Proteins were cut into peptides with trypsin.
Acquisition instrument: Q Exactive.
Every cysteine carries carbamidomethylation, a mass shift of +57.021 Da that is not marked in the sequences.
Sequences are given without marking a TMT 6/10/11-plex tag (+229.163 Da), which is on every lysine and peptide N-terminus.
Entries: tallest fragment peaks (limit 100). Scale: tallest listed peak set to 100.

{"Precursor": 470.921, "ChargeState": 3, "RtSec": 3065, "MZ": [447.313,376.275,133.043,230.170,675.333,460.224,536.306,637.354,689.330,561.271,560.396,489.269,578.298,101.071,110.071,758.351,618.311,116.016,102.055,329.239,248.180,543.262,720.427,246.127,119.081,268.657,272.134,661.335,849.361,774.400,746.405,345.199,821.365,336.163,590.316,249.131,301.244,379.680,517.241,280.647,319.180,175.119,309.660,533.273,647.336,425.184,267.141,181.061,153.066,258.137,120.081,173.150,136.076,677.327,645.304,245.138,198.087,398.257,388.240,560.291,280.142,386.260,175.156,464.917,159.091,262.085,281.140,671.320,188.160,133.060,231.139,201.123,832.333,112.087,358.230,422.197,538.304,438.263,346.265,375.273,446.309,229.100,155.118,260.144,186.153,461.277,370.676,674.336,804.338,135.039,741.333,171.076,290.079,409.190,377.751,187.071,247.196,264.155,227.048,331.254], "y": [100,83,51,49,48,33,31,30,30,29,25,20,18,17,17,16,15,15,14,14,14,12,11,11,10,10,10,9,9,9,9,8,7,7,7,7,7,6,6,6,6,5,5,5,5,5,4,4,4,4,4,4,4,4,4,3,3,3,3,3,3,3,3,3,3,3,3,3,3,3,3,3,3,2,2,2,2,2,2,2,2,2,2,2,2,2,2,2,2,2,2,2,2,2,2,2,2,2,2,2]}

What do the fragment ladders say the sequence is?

Precursor at m/z 470.921 and 3+, hence neutral mass 1409.741 Da.

y series, read from the C-terminus, beginning at water plus a proton (19.018):
y1 376.275: +357.257 = K(+229.16)
y2 536.306: +160.031 = C(+57.02)
y3 637.354: +101.048 = T
Gap from the last y ion to MH+: 773.39 = residues left unassigned

b series | from N-terminus | start H+ (1.007):
b1 329.239: +328.232 = V with the terminal +229.16
b2 489.269: +160.030 = C(+57.02)
b3 618.311: +129.042 = E
b4 675.333: +57.022 = G
b5 774.400: +99.067 = V
(MH+ - H2O) less the final b ion: 618.34 = residues left unassigned

For the matched peptide, VCEGVTCK, the calculated mass is 1409.741 Da.

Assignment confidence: almost certain, 99%
Identified fragments: y_1 at 376.28, y_2 at 536.31, y_2²⁺ at 268.66, y_3 at 637.35, y_3²⁺ at 319.18, b_1 at 329.24, b_2 at 489.27, b_3 at 618.31, b_4 at 675.33, b_5 at 774.40, y_2-NH3²⁺ at 260.14, a_1 at 301.24, a_2 at 461.28, a_3 at 590.32, a_4 at 647.34, a_5 at 746.41, prec-H2O³⁺ at 464.92, E immonium at 102.06, C(cam) immonium at 133.04, intact tag at 230.17